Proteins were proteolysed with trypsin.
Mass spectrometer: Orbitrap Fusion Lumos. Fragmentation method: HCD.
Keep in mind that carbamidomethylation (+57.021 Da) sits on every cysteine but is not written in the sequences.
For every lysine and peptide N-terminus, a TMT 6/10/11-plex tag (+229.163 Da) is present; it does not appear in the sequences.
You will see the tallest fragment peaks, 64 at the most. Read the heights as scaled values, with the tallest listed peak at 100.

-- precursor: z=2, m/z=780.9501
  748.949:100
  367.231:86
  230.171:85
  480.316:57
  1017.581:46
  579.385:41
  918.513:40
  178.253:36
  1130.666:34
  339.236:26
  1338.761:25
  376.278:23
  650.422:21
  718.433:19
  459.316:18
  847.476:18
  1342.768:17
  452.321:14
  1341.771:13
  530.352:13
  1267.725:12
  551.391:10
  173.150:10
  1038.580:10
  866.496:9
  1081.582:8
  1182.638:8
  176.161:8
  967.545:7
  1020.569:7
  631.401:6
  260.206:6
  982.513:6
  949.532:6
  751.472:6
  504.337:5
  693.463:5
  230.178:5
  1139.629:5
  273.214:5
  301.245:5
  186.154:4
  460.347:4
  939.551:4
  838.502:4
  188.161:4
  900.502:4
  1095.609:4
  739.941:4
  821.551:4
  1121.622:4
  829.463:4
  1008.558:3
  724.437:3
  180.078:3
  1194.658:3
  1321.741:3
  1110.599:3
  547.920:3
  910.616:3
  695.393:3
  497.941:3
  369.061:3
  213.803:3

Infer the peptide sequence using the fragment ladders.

Given a precursor m/z of 780.9501 and a charge of 2+, the neutral mass equals 1559.886 Da.

From a start of water plus a proton (19.018), the y ions read from the C-terminal end:
y1 376.278: +357.260 = K(+229.16)
y ion 695.393: +319.115 = a stretch that the mass alone does not identify
y ion 982.513: +287.120 = a gap that may be T + W (this step gives no order)
y ion 1081.582: +99.069 = V
y ion 1194.658: +113.076 = L/I
Beyond the last y ion, up to the whole peptide (MH+): 366.23 = H with the terminal +229.16

b series read N-terminus first; origin at a proton (1.007):
b1 367.231: +366.224 = H with the terminal +229.16
b2 480.316: +113.085 = L/I
b3 579.385: +99.069 = V
b4 650.422: +71.037 = A
b6 866.496: +216.074 = a gap that may be D + T, or E + S (this step gives no order)
b7 967.545: +101.049 = T
b8 1038.580: +71.035 = A
Taking water and the last b ion from MH+ leaves 504.30 = a gap that may be K(+229.16) + M(+15.99) (this step gives no order)

Joining the ladders at b 1038.580 and y 376.278: 147.04 = M(+15.99)

Sequence with mass gaps: HLVA[gap 216.074]TAM(ox)K. L is written for L/I.

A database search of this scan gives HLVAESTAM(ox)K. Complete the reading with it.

ES weighs 216.075, for the gap of 216.074.
Total: 1559.875 Da calculated, 1559.886 Da from the precursor.

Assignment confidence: 0.99
Matched peaks:
intact tag: 230.171
a1: 339.236
b1: 367.231
y1: 376.278
a2: 452.321
y2-CH4SO: 459.316
b2: 480.316
y3-CH4SO: 530.352
a3: 551.391
b3: 579.385
y4-CH4SO: 631.401
b4: 650.422
y4: 695.393
y5-CH4SO: 718.433
parent-CH4SO(2+): 748.949
a6: 838.502
y6-CH4SO: 847.476
b6: 866.496
y7-CH4SO: 918.513
a7: 939.551
b7-H2O: 949.532
b7: 967.545
y7: 982.513
y8-CH4SO: 1017.581
b8-H2O: 1020.569
b8: 1038.580
y8: 1081.582
b9-CH4SO: 1121.622
y9-CH4SO: 1130.666
y9: 1194.658